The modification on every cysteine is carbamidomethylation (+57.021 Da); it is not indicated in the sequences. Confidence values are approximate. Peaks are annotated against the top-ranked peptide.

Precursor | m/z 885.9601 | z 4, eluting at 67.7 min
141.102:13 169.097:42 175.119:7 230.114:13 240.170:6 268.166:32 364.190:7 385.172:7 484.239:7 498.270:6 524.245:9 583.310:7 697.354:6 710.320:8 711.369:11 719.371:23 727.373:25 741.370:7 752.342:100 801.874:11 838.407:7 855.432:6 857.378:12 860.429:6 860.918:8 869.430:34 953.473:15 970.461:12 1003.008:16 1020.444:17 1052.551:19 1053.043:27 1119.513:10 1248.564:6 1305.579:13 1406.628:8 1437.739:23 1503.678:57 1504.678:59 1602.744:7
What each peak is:
  230.114 y(2)
  727.373 y(7)
  364.190 y(7)^2
  855.432 y(8)
  970.461 y(9)
  1437.739 y(14)
  719.371 y(14)^2
  697.354 b(13)^2
  869.430 b(16)^2
  953.473 b(18)^2
  1003.008 b(19)^2
  1052.551 b(20)^2
  838.407 y(8)-17
  860.429 b(16)-18^2
  860.918 b(16)-17^2
  268.166 int PAV
  498.270 int PSGQK
  583.310 int PGSLID
Call: KINNAHTIGCNAVSWAPAVVPGSLIDQPSGQKPN
Certainty: 90%
Modifications: only the fixed ones | Explained intensity: 37% | Bonds covered: 9 of 33 | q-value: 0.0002 | Taxon: Mus musculus | Stretches of unproven order: K1-V13, S14-A16, P17-A18, P21-I25, P28-K32, P33-N34

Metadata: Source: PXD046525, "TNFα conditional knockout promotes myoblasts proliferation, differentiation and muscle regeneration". The sample was obtained from Mus musculus. Conditions of this sample: material: primary myoblasts; genotype: floxed control (Tnf flox); time: 2 days differentiation; extract: cytoplasmic protein fraction. Digestion protease: trypsin. Setup: Orbitrap Exploris 480, HCD.